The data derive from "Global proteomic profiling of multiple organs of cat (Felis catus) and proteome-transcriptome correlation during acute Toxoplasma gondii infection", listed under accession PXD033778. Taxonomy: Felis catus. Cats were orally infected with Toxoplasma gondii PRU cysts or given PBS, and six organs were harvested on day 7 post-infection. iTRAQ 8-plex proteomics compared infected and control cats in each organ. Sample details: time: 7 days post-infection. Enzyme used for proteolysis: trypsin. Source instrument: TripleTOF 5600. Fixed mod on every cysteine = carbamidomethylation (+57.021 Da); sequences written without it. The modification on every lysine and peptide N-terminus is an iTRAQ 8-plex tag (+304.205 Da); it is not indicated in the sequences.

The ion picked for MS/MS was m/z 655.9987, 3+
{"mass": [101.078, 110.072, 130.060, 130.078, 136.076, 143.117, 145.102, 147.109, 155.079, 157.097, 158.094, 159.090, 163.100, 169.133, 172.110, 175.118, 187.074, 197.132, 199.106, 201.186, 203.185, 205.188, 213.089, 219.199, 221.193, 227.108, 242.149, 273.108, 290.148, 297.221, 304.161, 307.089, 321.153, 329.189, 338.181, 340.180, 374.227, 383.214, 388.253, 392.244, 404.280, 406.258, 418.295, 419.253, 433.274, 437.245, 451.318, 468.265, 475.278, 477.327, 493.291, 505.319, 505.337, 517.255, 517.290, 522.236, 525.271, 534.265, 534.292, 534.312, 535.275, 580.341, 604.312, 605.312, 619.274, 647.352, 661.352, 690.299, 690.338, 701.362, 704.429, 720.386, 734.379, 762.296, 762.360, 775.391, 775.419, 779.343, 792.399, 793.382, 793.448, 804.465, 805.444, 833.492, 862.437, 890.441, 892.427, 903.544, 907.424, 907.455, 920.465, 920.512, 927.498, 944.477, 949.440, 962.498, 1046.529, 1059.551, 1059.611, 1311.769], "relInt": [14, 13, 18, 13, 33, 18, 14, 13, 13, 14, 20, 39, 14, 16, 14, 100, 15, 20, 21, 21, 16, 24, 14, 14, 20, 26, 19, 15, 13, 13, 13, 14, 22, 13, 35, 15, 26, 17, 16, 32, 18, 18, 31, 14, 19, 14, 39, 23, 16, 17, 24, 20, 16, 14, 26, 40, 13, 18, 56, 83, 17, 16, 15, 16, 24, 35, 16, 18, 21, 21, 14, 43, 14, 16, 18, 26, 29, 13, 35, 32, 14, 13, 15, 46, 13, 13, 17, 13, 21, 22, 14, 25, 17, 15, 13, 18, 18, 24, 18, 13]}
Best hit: TESGNNPELWPVYR
Chance of being right: 99%
Mods: only the fixed ones
Mass error: -7.9 ppm
Precursor neutral mass: 1964.974 Da
Assigned peaks:
immonium Y 136.076
y1-NH3 158.094
immonium W 159.090
y1 175.118
y2-NH3 321.153
y2 338.181
b1 406.258
y3 437.245
b2-H2O 517.290
y4 534.312
b4-H2O 661.352
y5 720.386
b5-H2O 775.391
b6 907.455
y7 962.498
y8 1059.551